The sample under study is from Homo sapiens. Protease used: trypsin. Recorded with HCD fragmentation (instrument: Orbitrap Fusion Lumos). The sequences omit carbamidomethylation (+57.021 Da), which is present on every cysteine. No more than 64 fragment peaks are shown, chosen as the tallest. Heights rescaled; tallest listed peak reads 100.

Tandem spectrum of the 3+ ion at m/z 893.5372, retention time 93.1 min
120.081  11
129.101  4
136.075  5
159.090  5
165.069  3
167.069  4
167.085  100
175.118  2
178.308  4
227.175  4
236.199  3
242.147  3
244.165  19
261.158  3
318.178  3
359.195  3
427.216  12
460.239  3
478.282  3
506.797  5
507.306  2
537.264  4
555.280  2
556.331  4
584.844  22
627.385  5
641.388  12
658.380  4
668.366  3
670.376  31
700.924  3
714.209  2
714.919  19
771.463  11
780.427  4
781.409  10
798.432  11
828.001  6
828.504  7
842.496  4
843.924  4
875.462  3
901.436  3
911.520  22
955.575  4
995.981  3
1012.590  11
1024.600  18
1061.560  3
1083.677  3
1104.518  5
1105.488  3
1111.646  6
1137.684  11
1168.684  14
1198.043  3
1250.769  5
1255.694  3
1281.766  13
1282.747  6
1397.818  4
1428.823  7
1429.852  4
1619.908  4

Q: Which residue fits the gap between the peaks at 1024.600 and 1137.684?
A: The difference is 113.084, which corresponds to leucine or isoleucine (L/I), residue mass 113.084.

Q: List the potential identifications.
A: RPLLAGYALGVGLFLLLLQPLTDPK [secure, 99%]

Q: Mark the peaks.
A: 120.081: immonium F | 129.101: y1-H2O | 136.075: immonium Y | 175.118: b3-H2O^2 | 227.175: internal LL | 242.147: internal LQ | 244.165: y2 | 261.158: internal LF | 318.178: internal GLF | 359.195: y3 | 427.216: internal PLTD | 460.239: y4 | 478.282: b9^2 | 506.797: b10^2 | 556.331: b11^2 | 584.844: b12^2 | 641.388: b13^2 | 670.376: y6 | 714.919: b14^2 | 780.427: y7-H2O | 781.409: y7-NH3 | 798.432: y7 | 828.001: b16^2 | 828.504: b16^2 iso1 | 842.496: b8 | 911.520: y8 | 955.575: b9 | 1012.590: b10 | 1024.600: y9 | 1111.646: b11 | 1137.684: y10 | 1168.684: b12 | 1250.769: y11 | 1281.766: b13 | 1397.818: y12 | 1428.823: b14

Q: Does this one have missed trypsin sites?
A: No.

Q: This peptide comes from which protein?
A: CAAX prenyl protease 2 (RCE1, Q9Y256), residues 282 to 306.

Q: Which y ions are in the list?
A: y2, y3, y4, y6, y7, y8, y9, y10, y11 and y12.

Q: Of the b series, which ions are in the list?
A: b8, b9, b10, b11, b12, b13, b14 and b16.